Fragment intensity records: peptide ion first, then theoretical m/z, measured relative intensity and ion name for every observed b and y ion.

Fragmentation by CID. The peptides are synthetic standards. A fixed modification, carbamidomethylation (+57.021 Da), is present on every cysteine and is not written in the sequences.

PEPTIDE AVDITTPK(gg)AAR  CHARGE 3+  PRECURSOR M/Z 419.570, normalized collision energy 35
171.1128 9 b2
286.1397 2 b3
317.1932 2 y3
328.6956 22 y5^2
379.2194 6 y6^2
399.2238 2 b4
429.7432 7 y7^2
486.2853 6 y8^2
500.2715 1 b5
543.7988 100 y9^2
593.3329 3 y10^2
601.3192 2 b6
656.3839 3 y5
757.4315 1 y6

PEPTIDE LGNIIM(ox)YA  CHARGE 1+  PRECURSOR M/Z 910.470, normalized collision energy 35
285.1557 5 b3
398.2398 18 b4
400.1537 44 y3
511.3239 33 b5
513.2377 26 y4
626.3218 6 y5
658.3593 94 b6
740.3647 20 y6
797.3862 5 y7
821.4226 100 b7

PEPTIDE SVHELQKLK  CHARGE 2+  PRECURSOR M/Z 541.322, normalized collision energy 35
260.1969 4 y2
324.1666 7 b3
388.2918 3 y3
411.7271 1 b7^2
448.2716 100 y7^2
453.2092 9 b4
468.2691 7 b8^2
497.8058 5 y8^2
516.3504 5 y4
566.2933 5 b5
629.4344 14 y5
694.3519 7 b6
758.4771 22 y6
822.4468 6 b7
895.5359 9 y7
935.5309 12 b8